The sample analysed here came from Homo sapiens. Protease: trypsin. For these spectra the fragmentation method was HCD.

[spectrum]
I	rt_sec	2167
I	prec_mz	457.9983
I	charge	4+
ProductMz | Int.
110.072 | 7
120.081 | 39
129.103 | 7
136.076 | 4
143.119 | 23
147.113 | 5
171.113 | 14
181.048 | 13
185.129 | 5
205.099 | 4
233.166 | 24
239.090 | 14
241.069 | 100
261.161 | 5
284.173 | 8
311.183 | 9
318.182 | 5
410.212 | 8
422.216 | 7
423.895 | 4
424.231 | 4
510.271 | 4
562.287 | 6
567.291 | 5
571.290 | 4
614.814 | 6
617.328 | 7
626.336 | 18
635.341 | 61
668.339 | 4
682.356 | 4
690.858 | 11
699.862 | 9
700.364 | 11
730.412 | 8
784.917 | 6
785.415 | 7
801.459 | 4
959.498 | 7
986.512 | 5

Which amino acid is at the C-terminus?
Lysine [K].

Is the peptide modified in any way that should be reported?
None.

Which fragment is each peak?
110.072  Imm-H
120.081  Imm-F
129.103  y(1)-H2O
143.119  internal-GL-CO
147.113  y(1)
171.113  internal-GL
205.099  internal-FG
233.166  a(2)
261.161  b(2)
284.173  y(2)
311.183  internal-PGR
318.182  b(3)
423.895  y(12)³⁺
424.231  y(12)³⁺ 13C
510.271  y(4)
567.291  y(5)
626.336  y(12)-H2O²⁺
635.341  y(12)²⁺
668.339  y(6)
690.858  y(13)-H2O²⁺
699.862  y(13)²⁺
700.364  y(13)²⁺ 13C
784.917  y(15)²⁺
785.415  y(15)²⁺ 13C
959.498  y(9)

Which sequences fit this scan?
LFGLEPGRPPPTGPEHK - 99%

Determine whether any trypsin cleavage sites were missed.
None present.

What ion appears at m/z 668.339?
m/z 668.339 corresponds to y(6), i.e. the last 6 residues (TGPEHK), charge 1+.

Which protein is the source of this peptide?
Trinucleotide repeat-containing gene 18 protein (TNRC18, O15417), residues 493 to 509.

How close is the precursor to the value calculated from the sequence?
A theoretical m/z of 457.9981 puts the error at +0.5 ppm.